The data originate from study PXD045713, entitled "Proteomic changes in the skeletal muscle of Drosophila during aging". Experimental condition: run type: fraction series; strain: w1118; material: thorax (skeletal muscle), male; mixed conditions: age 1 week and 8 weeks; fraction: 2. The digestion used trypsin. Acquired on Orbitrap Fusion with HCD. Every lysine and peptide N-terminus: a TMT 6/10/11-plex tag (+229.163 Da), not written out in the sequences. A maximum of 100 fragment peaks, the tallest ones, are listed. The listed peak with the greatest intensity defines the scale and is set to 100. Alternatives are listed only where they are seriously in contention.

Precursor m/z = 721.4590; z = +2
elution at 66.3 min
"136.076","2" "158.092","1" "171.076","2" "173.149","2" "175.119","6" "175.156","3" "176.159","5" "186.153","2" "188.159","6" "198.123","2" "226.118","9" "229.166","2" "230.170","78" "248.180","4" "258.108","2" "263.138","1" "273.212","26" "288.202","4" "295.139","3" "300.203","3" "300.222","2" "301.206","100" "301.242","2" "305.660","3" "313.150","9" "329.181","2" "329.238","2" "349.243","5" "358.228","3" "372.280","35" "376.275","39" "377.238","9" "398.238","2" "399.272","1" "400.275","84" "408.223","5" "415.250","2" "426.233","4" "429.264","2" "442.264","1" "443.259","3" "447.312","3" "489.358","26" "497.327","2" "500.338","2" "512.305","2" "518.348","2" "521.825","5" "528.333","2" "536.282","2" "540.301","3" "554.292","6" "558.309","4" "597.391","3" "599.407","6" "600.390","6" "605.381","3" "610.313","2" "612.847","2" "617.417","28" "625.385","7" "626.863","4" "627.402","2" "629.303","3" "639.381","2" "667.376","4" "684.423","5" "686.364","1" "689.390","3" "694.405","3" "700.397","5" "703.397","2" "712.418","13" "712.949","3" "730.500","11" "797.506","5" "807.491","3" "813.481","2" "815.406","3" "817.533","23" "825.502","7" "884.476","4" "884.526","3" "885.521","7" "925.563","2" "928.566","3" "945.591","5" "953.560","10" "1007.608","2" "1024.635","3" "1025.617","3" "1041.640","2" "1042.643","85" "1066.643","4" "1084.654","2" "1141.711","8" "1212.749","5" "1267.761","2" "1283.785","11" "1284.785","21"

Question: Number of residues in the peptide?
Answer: The peptide is 9 residues long.

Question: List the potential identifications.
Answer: {"AVPQSIQLK": "99%"}

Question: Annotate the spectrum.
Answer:
| m/z | ion |
|---|---|
| 301.206 | b1 |
| 1042.643 | y7 |
| 400.275 | b2 |
| 230.170 | tag ion |
| 376.275 | y1 |
| 372.280 | a2 |
| 617.417 | y3 |
| 489.358 | y2 |
| 273.212 | a1 |
| 817.533 | y5 |
| 712.418 | b5 |
| 730.500 | y4 |
| 953.560 | b7 |
| 226.118 | int PQ |
| 313.150 | int PQS |
| 1141.711 | y8 |
| 625.385 | b4 |
| 825.502 | b6 |
| 600.390 | y3-NH3 |
| 554.292 | int PQSIQ |
| 599.407 | y3-H2O |
| 945.591 | y6 |
| 684.423 | a5 |
| 797.506 | a6 |
| 521.825 | y7++ |
| 1066.643 | b8 |
| 667.376 | int PQSIQL |
| 426.233 | int PQSI |
| 1025.617 | y7-NH3 |
| 295.139 | int PQS-H2O |
| 1024.635 | y7-H2O |
| 597.391 | a4 |
| 712.949 | precursor-NH3++ |
| 694.405 | b5-H2O |
| 807.491 | b6-H2O |
| 928.566 | y6-NH3 |
| 198.123 | int PQ-CO |
| 329.181 | int QSI |
| 925.563 | a7 |
| 497.327 | b3 |
| 442.264 | int SIQL |

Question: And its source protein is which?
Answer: Glycine cleavage system P protein (Gldc, Q9VH09), residues 68 to 76.

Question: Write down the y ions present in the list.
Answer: y1, y2, y3, y4, y5, y6, y7 and y8.